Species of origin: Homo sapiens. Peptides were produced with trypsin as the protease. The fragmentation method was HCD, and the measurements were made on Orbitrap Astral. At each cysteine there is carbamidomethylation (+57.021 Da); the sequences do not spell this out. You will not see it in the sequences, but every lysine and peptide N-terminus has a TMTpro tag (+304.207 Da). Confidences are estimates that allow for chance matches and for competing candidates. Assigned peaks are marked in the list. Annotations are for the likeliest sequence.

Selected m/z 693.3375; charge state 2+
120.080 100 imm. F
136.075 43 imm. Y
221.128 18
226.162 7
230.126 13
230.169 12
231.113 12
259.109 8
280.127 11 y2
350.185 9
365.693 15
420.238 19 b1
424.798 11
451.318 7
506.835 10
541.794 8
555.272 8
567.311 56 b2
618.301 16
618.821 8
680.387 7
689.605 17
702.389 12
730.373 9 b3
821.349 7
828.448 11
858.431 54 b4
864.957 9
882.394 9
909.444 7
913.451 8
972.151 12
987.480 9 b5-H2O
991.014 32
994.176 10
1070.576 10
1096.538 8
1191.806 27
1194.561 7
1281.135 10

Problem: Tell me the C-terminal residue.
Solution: Asparagine (N).

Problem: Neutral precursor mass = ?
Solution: In daltons, 1384.660, from (m/z − 1.00728) × 2.

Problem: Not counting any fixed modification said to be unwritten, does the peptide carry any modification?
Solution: No reportable modification.

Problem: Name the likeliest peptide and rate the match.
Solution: DFYQFTFN
Reliability: 0.95
Other contenders: nothing close

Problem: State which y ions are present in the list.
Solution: y2.

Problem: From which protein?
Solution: DCN1-like protein 1 (DCUN1D1, Q96GG9), residues 156 to 163.

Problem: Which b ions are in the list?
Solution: b1, b2, b3 and b4.